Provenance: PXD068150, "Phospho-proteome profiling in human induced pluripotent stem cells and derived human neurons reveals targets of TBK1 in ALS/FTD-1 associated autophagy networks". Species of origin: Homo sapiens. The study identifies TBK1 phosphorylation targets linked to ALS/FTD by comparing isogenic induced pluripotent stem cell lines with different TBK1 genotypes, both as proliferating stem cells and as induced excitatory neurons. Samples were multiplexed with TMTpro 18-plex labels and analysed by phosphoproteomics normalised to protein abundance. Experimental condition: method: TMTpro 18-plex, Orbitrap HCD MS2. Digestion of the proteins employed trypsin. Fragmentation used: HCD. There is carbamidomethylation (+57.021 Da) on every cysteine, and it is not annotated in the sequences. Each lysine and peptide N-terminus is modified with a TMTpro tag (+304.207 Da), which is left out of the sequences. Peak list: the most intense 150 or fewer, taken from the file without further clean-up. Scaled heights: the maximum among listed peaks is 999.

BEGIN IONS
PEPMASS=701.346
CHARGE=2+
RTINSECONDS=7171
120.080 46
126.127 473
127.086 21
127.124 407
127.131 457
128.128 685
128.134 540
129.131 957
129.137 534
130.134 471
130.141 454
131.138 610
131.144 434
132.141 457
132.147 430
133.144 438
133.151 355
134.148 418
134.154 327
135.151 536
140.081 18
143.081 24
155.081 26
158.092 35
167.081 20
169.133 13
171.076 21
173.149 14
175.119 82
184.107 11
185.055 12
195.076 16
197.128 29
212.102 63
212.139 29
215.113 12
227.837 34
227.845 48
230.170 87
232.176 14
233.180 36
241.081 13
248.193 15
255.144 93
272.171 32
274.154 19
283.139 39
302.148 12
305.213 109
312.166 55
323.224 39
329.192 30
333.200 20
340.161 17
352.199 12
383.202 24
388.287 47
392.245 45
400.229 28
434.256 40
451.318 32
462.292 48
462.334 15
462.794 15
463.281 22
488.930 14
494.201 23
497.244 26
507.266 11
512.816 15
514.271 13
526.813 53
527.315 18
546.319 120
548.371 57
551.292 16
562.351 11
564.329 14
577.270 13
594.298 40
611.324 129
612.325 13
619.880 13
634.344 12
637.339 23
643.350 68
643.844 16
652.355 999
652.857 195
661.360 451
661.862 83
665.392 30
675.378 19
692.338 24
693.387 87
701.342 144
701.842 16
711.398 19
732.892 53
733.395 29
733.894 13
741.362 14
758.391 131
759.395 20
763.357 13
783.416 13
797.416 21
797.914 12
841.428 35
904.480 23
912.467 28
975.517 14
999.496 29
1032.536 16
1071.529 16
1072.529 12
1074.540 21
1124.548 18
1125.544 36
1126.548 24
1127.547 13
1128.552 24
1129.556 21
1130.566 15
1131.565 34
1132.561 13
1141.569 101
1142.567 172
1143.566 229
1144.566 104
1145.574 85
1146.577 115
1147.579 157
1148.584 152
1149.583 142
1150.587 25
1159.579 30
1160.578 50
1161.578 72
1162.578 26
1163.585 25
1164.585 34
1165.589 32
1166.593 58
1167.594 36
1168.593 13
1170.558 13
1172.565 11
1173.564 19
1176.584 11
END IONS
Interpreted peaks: y1 +R (175.119) | y2 +P (272.171) | y3 +G (329.192) | y4 +A (400.229) | y5 +N (514.271) | y6 +P (611.324) | y7 +F (758.391) | b1 +S (392.245) | b2 +A (463.281) | y1-NH3 (158.092) | y2-NH3 (255.144) | y3-NH3 (312.166) | y4-NH3 (383.202) | y5-NH3 (497.244) | y6-NH3 (594.298) | y7-NH3 (741.362) | y8-H3PO4 (841.428) | y9-H3PO4 (912.467) | b3-H3PO4 (546.319) | b4-H3PO4 (693.387) | b6-H3PO4 (904.480) | b7-H3PO4 (975.517) | b8-H3PO4 (1032.536) | precursor-H3PO4++ (652.355) | precursor-H2O++ (692.338) | precursor++ (701.342) | internal GP-CO (127.086) | internal GP (155.081) | internal PN-CO (184.107) | internal PN (212.102) | internal PNA (283.139) | internal PNAG (340.161) | imm F (120.080) | intact tag (305.213) | reporter (126.127) | reporter (127.124) | reporter (127.131) | reporter (128.128) | reporter (128.134) | reporter (129.131) | reporter (129.137) | reporter (130.134) | reporter (130.141) | reporter (131.138) | reporter (131.144) | reporter (132.141) | reporter (132.147) | reporter (133.144) | reporter (133.151) | reporter (134.148) | reporter (134.154) | reporter (135.151) | y6 13C (612.325) | precursor-H3PO4++ 13C (652.857) | precursor++ 13C (701.842) | y7 13C (759.395)
Putative IDs:
- SAT[Phospho]FPNAGPR (prob. 0.99)
Modified residues: phosphorylation on T3; Molecular formula: C52[13C]7H94N15[15N]2O20P; Theoretical neutral mass: 1400.6774 Da; Explained intensity: 75%; Backbone bonds with an ion: 9 of 9; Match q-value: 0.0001; From protein: Ras-specific guanine nucleotide-releasing factor RalGPS2 (RALGPS2, Q86X27); Organism: Homo sapiens; Precursor neutral mass: 1400.677 Da